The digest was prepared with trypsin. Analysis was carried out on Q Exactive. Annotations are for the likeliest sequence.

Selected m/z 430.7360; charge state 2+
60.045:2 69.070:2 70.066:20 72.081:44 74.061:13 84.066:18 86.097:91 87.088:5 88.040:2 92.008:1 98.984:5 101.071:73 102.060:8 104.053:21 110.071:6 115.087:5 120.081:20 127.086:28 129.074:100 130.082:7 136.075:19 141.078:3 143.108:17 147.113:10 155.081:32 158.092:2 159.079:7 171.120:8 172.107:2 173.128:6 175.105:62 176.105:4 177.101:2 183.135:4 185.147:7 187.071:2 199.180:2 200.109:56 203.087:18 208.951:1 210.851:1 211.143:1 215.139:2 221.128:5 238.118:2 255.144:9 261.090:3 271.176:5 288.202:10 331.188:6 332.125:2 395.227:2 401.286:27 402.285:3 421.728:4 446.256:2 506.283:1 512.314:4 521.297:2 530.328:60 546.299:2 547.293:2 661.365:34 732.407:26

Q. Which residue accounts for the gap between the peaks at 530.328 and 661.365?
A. Subtraction gives 131.037, which matches the residue mass of methionine (M) (131.040).

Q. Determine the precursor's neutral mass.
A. 859.457 Da, calculated as (m/z − 1.00728) × 2.

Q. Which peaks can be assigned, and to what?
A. 86.097: imm L/I, 101.071: a2, 104.053: imm M, 158.092: y1-NH3, 172.107: a3, 271.176: y2-NH3, 288.202: y2, 331.188: y5^2+, 332.125: internal AME, 401.286: y3, 421.728: prec-H2O^2+, 512.314: y4-H2O, 530.328: y4, 661.365: y5, 732.407: y6

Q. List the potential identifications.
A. GAAMEILR, very strong